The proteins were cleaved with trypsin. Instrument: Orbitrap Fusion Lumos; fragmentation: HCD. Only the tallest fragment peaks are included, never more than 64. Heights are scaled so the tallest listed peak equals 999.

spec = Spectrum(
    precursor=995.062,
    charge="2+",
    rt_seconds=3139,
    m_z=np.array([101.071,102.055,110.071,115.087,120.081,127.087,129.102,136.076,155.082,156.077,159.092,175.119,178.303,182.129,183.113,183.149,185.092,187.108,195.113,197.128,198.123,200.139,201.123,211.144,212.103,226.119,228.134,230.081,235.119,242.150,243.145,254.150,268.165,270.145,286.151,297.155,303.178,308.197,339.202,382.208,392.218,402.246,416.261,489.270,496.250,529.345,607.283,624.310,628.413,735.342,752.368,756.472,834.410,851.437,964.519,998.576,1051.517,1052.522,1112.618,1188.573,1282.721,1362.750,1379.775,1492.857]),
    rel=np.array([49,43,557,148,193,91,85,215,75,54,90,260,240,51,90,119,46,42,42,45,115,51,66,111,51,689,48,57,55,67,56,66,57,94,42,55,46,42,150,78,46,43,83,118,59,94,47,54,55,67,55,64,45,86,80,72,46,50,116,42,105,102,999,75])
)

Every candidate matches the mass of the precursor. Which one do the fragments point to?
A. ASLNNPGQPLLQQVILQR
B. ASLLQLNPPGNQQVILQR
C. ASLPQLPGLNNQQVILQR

The answer is ASLPQLPGLNNQQVILQR, option C. Matched b and y fragment ions: 6 for A, 7 for B and 11 for C.

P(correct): 99%
Assignments: immonium Q at 101.071; y1 at 175.119; b3-18 at 254.150; internal LPG at 268.165; y2-17 at 286.151; y2 at 303.178; internal LPQ at 339.202; internal PGLN at 382.208; y3 at 416.261; internal PGLNN at 496.250; y4 at 529.345; internal PGLNNQ at 624.310; y5 at 628.413; y6 at 756.472; y8 at 998.576; y9 at 1112.618; y11 at 1282.721; y12-17 at 1362.750; y12 at 1379.775; y13 at 1492.857